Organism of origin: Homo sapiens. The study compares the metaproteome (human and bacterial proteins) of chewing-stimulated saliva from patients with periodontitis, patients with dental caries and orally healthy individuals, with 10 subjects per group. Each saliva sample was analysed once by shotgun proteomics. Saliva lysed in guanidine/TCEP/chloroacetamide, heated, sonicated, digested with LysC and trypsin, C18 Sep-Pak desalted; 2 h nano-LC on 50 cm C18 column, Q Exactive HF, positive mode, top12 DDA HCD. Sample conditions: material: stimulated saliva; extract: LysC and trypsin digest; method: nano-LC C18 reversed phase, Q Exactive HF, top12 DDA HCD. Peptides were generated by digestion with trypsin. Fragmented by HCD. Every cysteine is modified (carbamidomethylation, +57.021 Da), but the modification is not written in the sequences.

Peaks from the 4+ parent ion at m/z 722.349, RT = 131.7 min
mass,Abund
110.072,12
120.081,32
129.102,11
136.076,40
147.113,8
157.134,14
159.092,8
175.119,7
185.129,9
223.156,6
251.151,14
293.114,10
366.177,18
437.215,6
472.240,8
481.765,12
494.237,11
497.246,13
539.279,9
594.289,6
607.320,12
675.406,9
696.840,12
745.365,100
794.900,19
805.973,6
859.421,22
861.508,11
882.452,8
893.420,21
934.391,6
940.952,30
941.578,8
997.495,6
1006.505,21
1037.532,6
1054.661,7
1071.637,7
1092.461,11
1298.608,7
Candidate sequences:
1. KQLCSFEIYEVPWEDRMSLVNSR, probability 0.50
2. KQ(deam)LCSFQIYEVPWEDRMSLVNSR, probability 0.25
3. KQLCSFQ(deam)IYEVPWEDRMSLVNSR, probability 0.15
Observed mass: 2885.367 Da
Peak labels (best match): b2-18^2 120.081 | Imm-Y 136.076 | Imm-W 159.092 | y1 175.119 | internal YE 293.114 | y8^2 481.765 | y12^3 497.246 | y9^2 539.279 | y11^2 696.840 | y12^2 745.365 | y13^2 794.900 | y14^2 859.421 | b7 893.420 | y15^2 940.952 | y16^2 997.495 | b8 1006.505 | b10 1298.608